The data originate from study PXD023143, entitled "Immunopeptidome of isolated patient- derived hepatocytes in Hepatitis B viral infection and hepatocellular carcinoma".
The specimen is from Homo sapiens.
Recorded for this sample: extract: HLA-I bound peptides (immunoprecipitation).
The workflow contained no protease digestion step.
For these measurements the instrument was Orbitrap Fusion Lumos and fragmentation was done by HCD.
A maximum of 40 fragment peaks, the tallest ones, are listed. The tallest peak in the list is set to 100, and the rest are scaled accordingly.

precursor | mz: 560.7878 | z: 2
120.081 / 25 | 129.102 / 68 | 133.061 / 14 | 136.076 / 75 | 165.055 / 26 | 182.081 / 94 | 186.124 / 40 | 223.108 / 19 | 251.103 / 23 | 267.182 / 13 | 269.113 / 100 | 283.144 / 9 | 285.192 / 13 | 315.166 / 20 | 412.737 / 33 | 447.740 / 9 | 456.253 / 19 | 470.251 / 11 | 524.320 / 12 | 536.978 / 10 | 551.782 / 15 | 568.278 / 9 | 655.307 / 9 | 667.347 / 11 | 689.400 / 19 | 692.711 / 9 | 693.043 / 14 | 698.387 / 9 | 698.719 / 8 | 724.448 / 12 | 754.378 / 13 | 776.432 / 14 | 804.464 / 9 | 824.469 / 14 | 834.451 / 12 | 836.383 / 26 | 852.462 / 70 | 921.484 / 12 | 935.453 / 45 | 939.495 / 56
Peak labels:
| m/z | ion |
|---|---|
| 182.081 | y1 |
| 269.113 | y2 |
| 836.383 | y6 |
| 935.453 | y7 |
| 186.124 | b2 |
| 285.192 | b3 |
| 689.400 | b6 |
| 852.462 | b7 |
| 939.495 | b8 |
| 470.251 | b8^2 |
| 251.103 | y2-H2O |
| 267.182 | b3-H2O |
| 524.320 | b5-H2O |
| 834.451 | b7-H2O |
| 921.484 | b8-H2O |
| 824.469 | a7 |
| 551.782 | p-H2O^2 |
| 568.278 | internal-KEFY |
| 120.081 | immonium F |
| 136.076 | immonium Y |
Shortlist:
1) GKVKEFYSY [0.99]
PTMs: none
Elemental formula: C54H77N11O15
Theoretical neutral mass: 1119.5601 Da
Backbone bonds with an ion: 5 of 8
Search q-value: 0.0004
Organism: Homo sapiens
Order not fixed by the main ion series: G1-K2, K4-F6